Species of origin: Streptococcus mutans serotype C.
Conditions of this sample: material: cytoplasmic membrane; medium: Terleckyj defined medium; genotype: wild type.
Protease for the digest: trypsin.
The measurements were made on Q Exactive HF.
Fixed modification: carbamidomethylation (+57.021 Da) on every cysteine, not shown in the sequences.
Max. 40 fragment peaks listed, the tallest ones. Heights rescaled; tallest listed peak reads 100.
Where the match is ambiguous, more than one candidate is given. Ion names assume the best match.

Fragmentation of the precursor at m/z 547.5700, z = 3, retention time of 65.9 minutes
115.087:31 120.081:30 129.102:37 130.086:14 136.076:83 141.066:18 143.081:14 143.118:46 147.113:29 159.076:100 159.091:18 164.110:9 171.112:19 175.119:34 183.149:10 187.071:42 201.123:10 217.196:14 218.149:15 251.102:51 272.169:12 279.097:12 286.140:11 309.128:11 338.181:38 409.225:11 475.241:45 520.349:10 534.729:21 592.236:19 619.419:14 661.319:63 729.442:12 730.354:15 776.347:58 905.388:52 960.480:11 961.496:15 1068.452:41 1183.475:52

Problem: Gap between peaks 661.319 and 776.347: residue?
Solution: A residue mass of 115.027, that of aspartate (D), matches the observed gap of 115.028.

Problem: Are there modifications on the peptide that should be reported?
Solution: No, none.

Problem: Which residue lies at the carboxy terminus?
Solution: Arginine (R)

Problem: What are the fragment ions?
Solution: 175.119 is y1 +R, 338.181 is y2 +Y, 475.241 is y3 +H, 661.319 is y4 +W, 776.347 is y5 +D, 905.388 is y6 +E, 1068.452 is y7 +Y, 534.729 is y7^2, 1183.475 is y8 +D, 187.071 is b2 +DA, 159.076 is a2, 143.118 is GI-CO internal, 171.112 is GI internal, 251.102 is DY-CO internal, 279.097 is DY internal, 286.140 is GID internal, 136.076 is Y immonium, 159.091 is W immonium

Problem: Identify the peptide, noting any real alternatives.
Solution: DATGIDYEDWHYR
P(correct): 99%

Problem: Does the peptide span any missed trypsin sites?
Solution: None.